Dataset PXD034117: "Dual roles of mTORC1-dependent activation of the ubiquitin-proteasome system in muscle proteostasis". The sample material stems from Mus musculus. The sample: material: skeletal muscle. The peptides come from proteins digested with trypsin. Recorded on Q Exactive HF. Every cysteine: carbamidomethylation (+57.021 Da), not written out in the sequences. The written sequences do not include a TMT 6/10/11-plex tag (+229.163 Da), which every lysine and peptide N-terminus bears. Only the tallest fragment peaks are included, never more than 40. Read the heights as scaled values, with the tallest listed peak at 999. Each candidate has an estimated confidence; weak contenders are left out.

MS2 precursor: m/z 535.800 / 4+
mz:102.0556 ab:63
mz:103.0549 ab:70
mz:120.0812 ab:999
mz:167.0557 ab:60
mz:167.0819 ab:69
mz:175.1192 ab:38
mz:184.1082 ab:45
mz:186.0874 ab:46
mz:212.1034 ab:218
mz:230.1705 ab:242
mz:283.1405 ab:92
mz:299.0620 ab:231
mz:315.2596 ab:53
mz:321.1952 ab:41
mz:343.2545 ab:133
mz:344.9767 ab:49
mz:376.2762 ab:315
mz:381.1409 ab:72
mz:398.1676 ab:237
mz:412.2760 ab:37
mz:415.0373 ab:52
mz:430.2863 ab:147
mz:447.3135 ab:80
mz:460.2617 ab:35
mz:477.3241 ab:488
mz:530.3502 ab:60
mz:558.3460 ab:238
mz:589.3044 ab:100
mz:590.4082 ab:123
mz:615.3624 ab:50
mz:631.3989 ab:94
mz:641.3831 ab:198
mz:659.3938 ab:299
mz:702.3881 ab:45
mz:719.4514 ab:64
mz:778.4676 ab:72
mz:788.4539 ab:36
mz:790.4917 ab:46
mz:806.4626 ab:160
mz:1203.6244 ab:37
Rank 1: LSQTFPNADFAEITK
Est. probability: 99%
Alternative assignments: none
Mods: only the fixed ones; Formula: C92[13C]8H156N20[15N]2O29; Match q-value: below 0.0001; Source protein: Albumin (Alb, P07724); Protein's organism: Mus musculus; Measured neutral mass: 2139.171 Da
Peak labels:
120.0812: immonium F
477.3241: y2
376.2762: y1
659.3938: b4
230.1705: whole tag
558.3460: b3
398.1676: int PNAD
212.1034: int PN
641.3831: b4-H2O
806.4626: b5
430.2863: b2
343.2545: b1
590.4082: y3
631.3989: a4
283.1405: int PNA
778.4676: a5
719.4514: y4
102.0556: immonium E
530.3502: a3
315.2596: a1
186.0874: int NA
790.4917: y5
184.1082: int PN-CO
412.2760: b2-H2O
1203.6244: b9
788.4539: b5-H2O